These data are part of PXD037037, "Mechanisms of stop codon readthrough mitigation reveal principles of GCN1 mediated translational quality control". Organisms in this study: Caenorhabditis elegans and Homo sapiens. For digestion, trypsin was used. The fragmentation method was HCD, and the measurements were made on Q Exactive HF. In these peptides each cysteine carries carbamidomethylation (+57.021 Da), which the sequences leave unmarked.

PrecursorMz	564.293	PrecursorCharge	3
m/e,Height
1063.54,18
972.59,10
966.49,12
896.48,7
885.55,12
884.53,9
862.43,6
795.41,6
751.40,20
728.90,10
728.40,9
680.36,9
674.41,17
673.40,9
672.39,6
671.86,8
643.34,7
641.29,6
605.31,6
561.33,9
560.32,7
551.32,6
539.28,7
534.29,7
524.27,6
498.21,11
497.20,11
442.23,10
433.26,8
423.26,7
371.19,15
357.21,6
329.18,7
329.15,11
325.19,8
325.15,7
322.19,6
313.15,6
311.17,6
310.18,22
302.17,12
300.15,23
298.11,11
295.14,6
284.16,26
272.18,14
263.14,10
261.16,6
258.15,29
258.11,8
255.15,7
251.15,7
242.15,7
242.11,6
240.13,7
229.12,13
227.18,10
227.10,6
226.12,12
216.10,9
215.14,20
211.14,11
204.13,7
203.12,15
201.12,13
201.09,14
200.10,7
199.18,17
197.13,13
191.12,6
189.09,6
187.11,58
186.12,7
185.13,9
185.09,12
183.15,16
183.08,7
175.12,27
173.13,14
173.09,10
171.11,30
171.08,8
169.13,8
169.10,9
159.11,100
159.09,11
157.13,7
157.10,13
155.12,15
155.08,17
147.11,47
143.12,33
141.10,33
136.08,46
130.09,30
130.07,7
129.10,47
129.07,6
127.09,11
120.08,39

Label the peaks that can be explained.
159.11: a2; 187.11: b2; 147.11: y1; 129.10: y1-H2O; 136.08: imm. Y; 130.09: y1-NH3; 258.15: b3; 300.15: int(AVE); 310.18: y2; 751.40: y6; 1063.54: y9; 371.19: int(EQI); 966.49: y8; 329.15: int(QAE); 442.23: int(AEQI); 680.36: y5; 169.10: b2-H2O; 240.13: b3-H2O; 534.29: y4-NH3; 539.28: b6-H2O; 423.26: y3; 551.32: y4; 641.29: int(PSQAEQ); 295.14: int(PSQ-H2O); 357.21: b4; 862.43: y7-NH3; 313.15: int(PSQ)

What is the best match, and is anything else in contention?
1) SVAVEAAPSQAEQIYK (99%)

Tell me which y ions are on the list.
y1, y2, y3, y4, y5, y6, y8 and y9.

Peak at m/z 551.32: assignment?
The peak at m/z 551.32 is the ion y4, which here means the last 4 residues (QIYK), charge 1+.

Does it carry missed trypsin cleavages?
Missed cleavages: none.

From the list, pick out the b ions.
b2, b3 and b4.